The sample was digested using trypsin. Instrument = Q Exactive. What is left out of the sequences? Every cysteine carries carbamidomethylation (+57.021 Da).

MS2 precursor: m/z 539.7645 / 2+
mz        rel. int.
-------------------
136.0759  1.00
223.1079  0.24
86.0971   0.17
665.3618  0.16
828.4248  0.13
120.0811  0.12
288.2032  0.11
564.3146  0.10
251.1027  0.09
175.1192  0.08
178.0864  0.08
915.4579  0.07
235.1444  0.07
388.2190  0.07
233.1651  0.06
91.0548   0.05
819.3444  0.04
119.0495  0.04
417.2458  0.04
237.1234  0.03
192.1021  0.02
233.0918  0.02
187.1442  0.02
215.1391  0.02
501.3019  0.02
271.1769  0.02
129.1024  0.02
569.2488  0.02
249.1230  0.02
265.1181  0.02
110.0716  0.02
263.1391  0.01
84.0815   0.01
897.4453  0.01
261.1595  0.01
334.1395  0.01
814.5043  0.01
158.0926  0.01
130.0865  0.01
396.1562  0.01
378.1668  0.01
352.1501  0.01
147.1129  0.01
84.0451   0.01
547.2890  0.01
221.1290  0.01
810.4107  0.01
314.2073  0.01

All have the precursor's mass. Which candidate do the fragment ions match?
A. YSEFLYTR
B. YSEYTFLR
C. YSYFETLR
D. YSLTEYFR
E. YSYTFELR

E, namely YSYTFELR.

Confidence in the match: firm, 99%
Peak labels: 136.0759 (immonium Y), 223.1079 (a2), 86.0971 (immonium L/I), 665.3618 (y5), 828.4248 (y6), 120.0811 (immonium F), 288.2032 (y2), 564.3146 (y4), 251.1027 (b2), 175.1192 (y1), 915.4579 (y7), 417.2458 (y3), 237.1234 (internal-YT-CO), 233.0918 (b2-H2O), 271.1769 (y2-NH3), 249.1230 (internal-TF), 265.1181 (internal-YT), 897.4453 (y7-H2O), 334.1395 (internal-SYT-H2O), 158.0926 (y1-NH3), 396.1562 (b3-H2O), 378.1668 (internal-TFE), 352.1501 (internal-SYT), 84.0451 (immonium E-H2O), 547.2890 (y4-NH3), 221.1290 (internal-TF-CO), 810.4107 (y6-H2O)